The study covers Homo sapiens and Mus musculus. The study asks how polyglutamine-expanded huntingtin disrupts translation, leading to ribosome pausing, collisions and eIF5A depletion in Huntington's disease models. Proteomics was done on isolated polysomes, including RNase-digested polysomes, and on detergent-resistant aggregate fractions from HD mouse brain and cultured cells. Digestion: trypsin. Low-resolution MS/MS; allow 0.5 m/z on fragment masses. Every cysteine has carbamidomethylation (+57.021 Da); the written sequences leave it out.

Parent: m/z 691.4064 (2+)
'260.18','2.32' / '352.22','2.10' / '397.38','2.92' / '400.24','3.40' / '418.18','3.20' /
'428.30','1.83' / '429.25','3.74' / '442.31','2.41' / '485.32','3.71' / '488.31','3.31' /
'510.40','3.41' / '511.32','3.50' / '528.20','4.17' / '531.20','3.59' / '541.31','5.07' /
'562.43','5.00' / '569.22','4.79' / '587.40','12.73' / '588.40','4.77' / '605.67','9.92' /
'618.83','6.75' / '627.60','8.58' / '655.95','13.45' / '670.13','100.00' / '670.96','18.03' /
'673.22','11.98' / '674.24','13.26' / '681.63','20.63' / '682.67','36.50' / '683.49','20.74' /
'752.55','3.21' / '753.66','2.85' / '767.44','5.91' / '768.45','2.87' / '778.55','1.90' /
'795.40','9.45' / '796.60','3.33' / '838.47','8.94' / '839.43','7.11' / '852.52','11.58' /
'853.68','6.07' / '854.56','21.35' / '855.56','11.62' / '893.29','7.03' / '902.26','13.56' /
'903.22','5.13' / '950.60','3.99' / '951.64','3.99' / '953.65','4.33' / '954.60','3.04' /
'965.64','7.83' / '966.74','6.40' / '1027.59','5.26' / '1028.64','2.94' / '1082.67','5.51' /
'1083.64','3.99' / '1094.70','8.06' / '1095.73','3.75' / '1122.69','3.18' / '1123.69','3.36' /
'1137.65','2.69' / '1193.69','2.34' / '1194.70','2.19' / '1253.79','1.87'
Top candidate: SLKVVTEPPNGLK (probable, 90%)
Modifications: none; Chemical formula: C62H108N16O19; Precursor error: +0.4 ppm; Share of listed intensity explained: 18%; Bond coverage: 3 of 12; Measured neutral mass: 1380.798 Da; Stretches of unproven order: S1-V4, V5-P8, P9-G11, L12-K13
Fragment ions:
  260.18 y(2)+
  400.24 a(4)+
  428.30 b(4)+
  511.32 y(5)-NH3+
  528.20 y(5)+
  682.67 p-H2O++
  838.47 y(8)-NH3+
  854.56 b(8)+
  1094.70 a(11)+
  1122.69 b(11)+